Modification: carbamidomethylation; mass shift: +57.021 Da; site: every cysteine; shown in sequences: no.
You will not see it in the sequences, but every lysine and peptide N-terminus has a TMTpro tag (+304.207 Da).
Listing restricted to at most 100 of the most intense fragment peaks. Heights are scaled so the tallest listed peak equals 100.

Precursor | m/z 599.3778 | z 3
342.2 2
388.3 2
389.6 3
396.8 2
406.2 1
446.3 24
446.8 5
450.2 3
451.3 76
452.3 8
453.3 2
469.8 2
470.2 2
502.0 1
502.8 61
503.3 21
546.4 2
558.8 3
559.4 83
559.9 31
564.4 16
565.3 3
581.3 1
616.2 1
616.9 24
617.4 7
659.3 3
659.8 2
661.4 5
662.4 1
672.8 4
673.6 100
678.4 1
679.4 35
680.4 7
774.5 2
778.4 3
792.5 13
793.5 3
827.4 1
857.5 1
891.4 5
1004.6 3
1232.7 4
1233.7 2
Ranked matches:
1. TPFQLLIDIK: secure, 99%
Modifications: only the fixed ones
Molecular formula: C73[13C]14H144N14[15N]4O21
Intensity explained: 86%
Bond coverage: 8 of 9
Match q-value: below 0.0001
From protein: Altered inheritance of mitochondria protein 6 (KY5_0770c, A0A291Q2Q2)
Location: 119-128
Organism: Streptomyces formicae
Measured neutral mass: 1795.112 Da
Residues the ladder does not order: F3-Q4
Ion assignments:
451.3 → y1
564.4 → y2
679.4 → y3
792.5 → y4
406.2 → b1
503.3 → b2
778.4 → b4
891.4 → b5
446.3 → b5^2+
1004.6 → b6
502.8 → b6^2+
559.4 → b7^2+
1232.7 → b8
616.9 → b8^2+
673.6 → b9^2+
661.4 → y3-18
774.5 → y4-18
452.3 → y1 iso1
565.3 → y2 iso1
662.4 → y3-18 iso1
680.4 → y3 iso1
793.5 → y4 iso1
1233.7 → b8 iso1

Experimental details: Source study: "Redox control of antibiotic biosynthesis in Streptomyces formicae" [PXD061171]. The sample was prepared from Streptomyces formicae. Experimental condition: material: whole-cell biomass; medium: SFM agar; time: 5 days growth. The proteins were cleaved with trypsin. Spectra were recorded on Orbitrap Eclipse using CID fragmentation. MS2 resolution: low (0.5 m/z tolerance).